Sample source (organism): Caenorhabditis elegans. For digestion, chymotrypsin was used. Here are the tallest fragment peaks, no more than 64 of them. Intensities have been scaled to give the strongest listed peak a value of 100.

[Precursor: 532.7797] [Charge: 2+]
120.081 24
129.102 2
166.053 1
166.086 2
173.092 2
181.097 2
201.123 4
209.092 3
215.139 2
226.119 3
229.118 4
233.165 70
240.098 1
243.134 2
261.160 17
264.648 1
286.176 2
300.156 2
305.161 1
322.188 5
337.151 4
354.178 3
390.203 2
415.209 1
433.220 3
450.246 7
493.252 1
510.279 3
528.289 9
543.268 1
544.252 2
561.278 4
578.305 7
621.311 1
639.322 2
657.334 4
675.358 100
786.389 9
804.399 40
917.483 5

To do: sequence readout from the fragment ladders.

Precursor (2+) at m/z 532.7797: neutral mass 1063.545 Da.

In the y series, reading runs from the C-terminus and begins at water plus a proton (19.018):
y1 166.086: +147.068 = F
y2 322.188: +156.102 = R
y3 450.246: +128.058 = Q
y4 578.305: +128.059 = Q
y5 675.358: +97.053 = P
y6 804.399: +129.041 = E
y7 917.483: +113.084 = L/I
Delta (MH+ - last y): 147.07 = F

With a proton (1.007) as the starting point, the b ladder from the N-terminus reads:
b2 261.160: +260.153 = possibly F + L/I
b3 390.203: +129.043 = E

The matching peptide is FIEPQQRF; 1063.545 Da is its calculated mass. The ladders do not distinguish L from I.

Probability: 99%
Assignments: 120.081: imm(F), 166.086: y1, 215.139: int IE-CO, 226.119: int PQ, 233.165: a2, 243.134: int IE, 261.160: b2, 305.161: y2-NH3, 322.188: y2, 354.178: int PQQ, 390.203: b3, 433.220: y3-NH3, 450.246: y3, 510.279: int PQQR, 561.278: y4-NH3, 578.305: y4, 675.358: y5, 786.389: y6-H2O, 804.399: y6, 917.483: y7